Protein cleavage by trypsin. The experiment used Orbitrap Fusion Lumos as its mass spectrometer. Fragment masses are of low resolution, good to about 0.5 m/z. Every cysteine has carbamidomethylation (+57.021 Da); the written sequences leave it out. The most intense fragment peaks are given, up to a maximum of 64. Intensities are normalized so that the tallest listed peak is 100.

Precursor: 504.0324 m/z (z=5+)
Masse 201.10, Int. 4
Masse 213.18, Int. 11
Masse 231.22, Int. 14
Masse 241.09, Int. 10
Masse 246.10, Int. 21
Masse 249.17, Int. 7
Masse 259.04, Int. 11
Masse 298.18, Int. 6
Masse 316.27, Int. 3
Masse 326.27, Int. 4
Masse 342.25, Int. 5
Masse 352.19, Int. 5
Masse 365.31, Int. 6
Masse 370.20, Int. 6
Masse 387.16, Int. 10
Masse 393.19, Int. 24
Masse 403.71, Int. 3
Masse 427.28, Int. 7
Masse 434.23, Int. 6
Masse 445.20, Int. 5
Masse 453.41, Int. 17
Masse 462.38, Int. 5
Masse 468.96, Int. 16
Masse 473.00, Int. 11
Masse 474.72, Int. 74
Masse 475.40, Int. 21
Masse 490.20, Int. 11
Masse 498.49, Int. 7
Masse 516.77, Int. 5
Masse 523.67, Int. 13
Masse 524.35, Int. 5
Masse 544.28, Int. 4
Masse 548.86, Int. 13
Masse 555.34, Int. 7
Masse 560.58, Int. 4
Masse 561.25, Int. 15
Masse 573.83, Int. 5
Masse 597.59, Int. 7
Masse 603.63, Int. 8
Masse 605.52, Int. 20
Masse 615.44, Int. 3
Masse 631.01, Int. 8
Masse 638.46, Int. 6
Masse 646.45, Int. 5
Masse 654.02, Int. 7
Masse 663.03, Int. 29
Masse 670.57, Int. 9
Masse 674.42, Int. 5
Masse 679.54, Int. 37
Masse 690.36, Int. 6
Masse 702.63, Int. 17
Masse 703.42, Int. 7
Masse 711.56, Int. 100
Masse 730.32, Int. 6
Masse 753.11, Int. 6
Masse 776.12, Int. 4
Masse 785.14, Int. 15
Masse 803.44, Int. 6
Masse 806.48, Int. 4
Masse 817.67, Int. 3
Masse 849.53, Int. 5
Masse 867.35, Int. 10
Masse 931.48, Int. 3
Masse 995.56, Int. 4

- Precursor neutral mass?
  (m/z − 1.00728) × 5 = 2515.126 Da.

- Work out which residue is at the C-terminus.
  Lysine (K).

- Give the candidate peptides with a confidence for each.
  MNFPAEEEFPDLTKHNNHM(+15.99)AK, very strong, 99%

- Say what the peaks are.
  y6 (730.32), y7 (867.35), y7^2 (434.23), y8 (995.56), y9^2 (548.86), y10^2 (605.52), y11^2 (663.03), y12^2 (711.56), y13^2 (785.14), y13^3 (523.67), y14^2 (849.53), b2 (246.10), b3 (393.19), b4 (490.20), b5 (561.25), b6 (690.36), y2-17 (201.10), b5-17 (544.28), y12^3 or b8^2 (474.72)

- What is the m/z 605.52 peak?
  m/z 605.52 represents y10^2, namely the last 10 residues (LTKHNNHMAK), charge 2+.

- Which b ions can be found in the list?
  b2, b3, b4, b5 and b6.